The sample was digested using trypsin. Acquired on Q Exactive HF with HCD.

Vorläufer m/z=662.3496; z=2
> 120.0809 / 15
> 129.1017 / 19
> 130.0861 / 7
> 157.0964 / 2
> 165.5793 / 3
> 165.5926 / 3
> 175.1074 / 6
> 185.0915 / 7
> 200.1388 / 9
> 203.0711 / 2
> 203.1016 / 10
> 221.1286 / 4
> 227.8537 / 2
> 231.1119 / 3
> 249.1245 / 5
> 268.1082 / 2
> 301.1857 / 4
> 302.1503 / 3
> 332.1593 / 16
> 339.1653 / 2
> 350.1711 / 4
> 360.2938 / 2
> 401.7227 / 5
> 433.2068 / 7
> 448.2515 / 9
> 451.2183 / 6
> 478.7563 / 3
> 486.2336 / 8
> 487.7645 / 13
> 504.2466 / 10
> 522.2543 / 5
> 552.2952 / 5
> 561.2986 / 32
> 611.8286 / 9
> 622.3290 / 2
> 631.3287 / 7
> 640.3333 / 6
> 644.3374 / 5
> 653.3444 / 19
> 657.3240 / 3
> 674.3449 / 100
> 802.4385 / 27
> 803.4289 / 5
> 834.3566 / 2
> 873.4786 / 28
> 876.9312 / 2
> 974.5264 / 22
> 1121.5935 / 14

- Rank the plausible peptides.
  TTFTAKPESVSR [0.99]

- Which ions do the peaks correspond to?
  448.2515  y4
674.3449  y6
802.4385  y7
401.7227  y7 2+
873.4786  y8
974.5264  y9
487.7645  y9 2+
1121.5935  y10
561.2986  y10 2+
611.8286  y11 2+
203.1016  b2
350.1711  b3
451.2183  b4
522.2543  b5
657.3240  y6-NH3
478.7563  y9-H2O 2+
552.2952  y10-H2O 2+
185.0915  b2-H2O
332.1593  b3-H2O
433.2068  b4-H2O
504.2466  b5-H2O
175.1074  a2
653.3444  precursor-H2O 2+
200.1388  internal AK
221.1286  internal TF-CO
231.1119  internal TF-H2O
249.1245  internal TF
301.1857  internal TAK
120.0809  immonium F

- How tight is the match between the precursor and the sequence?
  theoretical_mz=662.3488; error=+1.2 ppm.